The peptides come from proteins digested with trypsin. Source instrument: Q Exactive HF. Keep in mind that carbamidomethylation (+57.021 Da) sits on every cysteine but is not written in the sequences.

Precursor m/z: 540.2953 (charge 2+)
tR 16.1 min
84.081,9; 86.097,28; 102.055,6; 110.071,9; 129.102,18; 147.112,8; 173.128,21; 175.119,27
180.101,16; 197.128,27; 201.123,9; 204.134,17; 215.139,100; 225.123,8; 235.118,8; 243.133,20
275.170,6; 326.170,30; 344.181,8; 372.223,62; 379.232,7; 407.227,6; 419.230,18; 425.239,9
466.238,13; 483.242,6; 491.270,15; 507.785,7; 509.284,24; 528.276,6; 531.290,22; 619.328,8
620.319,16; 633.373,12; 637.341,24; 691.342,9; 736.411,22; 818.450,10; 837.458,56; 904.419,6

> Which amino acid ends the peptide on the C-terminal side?
The residue is lysine (K).

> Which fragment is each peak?
y1 (147.11) | y2 (204.13) | y3 (275.17) | y4 (372.22) | y5 (509.28) | y6 (637.34) | y7 (736.41) | y8 (837.46) | y8++ (419.23) | b2 (243.13) | b3 (344.18) | y1-H2O (129.10) | y6-NH3 (620.32) | b2-H2O (225.12) | b3-H2O (326.17) | b4-H2O (425.24) | b6-NH3 (691.34) | a1 (102.06) | a2 (215.14) | precursor-H2O++ (531.29) | internal-TV-CO (173.13) | internal-TV (201.12) | internal-HP (235.12) | internal-TVQH (466.24) | K-NH3 immonium (84.08) | L/I immonium (86.10) | H immonium (110.07)

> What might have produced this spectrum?
EITVQHPAGK
ID confidence: 99%

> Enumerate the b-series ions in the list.
b2 and b3.

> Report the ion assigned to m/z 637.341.
m/z 637.341, ion y6, the last 6 residues (QHPAGK), charge 1+.

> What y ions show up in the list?
y1, y2, y3, y4, y5, y6, y7 and y8.

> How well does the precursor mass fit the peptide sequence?
Theory gives m/z 540.2958; the error is then -1.0 ppm.